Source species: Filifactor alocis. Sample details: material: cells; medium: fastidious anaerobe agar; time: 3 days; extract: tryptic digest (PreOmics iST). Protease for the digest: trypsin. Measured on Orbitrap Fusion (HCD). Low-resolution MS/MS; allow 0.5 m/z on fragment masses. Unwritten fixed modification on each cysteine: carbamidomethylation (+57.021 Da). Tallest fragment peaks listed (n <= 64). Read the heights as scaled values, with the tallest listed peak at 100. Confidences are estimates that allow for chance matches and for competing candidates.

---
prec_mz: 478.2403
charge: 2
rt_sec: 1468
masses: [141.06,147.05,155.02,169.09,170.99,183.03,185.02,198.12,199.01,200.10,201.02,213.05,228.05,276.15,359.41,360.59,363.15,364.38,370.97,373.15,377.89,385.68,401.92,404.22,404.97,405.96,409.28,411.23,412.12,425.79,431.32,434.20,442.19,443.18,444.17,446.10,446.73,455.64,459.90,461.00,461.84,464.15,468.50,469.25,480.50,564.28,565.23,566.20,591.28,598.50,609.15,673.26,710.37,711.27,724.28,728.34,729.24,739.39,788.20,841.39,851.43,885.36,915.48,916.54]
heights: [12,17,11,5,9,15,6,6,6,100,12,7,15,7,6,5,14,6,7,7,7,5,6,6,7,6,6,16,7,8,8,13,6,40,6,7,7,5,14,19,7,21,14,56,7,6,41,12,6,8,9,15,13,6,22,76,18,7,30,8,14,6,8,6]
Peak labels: 147.05 (y1 +K) | 276.15 (y2 +E) | 464.15 (y4 +TS) | 565.23 (y5 +T) | 728.34 (y6 +Y) | 841.39 (y7 +L) | 228.05 (b2 +NL) | 446.10 (y4-18) | 710.37 (y6-18) | 373.15 (b3-18) | 200.10 (a2) | 363.15 (y3 or a3) | 469.25 (precursor-18^2) | 566.20 (y5 iso1) | 729.24 (y6 iso1)
Putative IDs:
1. NLYTTSEK (confident, 99%)
Elemental formula: C41H66N10O16
Bonds covered: 6 of 7
Protein: Penicillin-binding protein 1A (HMPREF0389_01514, D6GTS5)
Position in protein: 120-127
Residues the ladder does not order: T5-S6